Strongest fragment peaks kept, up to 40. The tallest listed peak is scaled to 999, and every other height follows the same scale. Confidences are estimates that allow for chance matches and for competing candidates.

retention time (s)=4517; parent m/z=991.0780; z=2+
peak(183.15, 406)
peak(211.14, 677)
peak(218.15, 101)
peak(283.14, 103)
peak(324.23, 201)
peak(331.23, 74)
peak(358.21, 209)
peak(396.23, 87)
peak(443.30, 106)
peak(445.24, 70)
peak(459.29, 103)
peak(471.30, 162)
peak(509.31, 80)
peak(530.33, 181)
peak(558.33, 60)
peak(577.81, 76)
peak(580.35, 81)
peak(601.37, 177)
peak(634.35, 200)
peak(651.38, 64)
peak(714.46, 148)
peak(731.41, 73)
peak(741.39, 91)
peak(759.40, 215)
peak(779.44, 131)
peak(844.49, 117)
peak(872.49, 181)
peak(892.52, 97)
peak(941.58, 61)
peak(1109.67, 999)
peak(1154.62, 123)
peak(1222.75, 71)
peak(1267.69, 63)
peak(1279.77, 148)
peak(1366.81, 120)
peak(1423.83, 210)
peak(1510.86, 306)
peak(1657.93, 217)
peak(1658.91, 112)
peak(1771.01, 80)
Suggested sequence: LPIFSGSGLPANILAAQIAK (secure)
Elemental formula: C92H153N23O25 | Calculated monoisotopic mass: 1980.1408 Da | Intensity explained: 90% | Cleavages seen: 16 of 19 | Neutral mass: 1980.141 Da
Peak annotations: {"218.15": "y2", "331.23": "y3", "459.29": "y4", "530.33": "y5", "601.37": "y6", "714.46": "y7", "941.58": "y9", "1109.67": "y11", "1222.75": "y12", "1279.77": "y13", "1366.81": "y14", "1423.83": "y15", "1510.86": "y16", "1657.93": "y17", "1771.01": "y18", "211.14": "b2", "324.23": "b3", "471.30": "b4", "558.33": "b5", "759.40": "b8", "872.49": "b9", "1154.62": "b12", "1267.69": "b13", "741.39": "b8-H2O", "183.15": "a2", "443.30": "a4", "731.41": "a8", "844.49": "a9", "283.14": "int PAN", "358.21": "int PIF", "396.23": "int LPAN", "445.24": "int PIFS", "509.31": "int PANIL", "580.35": "int PANILA"}

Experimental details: Experimental condition: organism: Metallosphaera javensis and Candidatus Micrarchaeota ARM-1; material: whole cells; treatment: co-culture with symbiont ARM-1. The peptides result from digestion with trypsin. Instrument used: Orbitrap Exploris 480. Fragmentation used: HCD.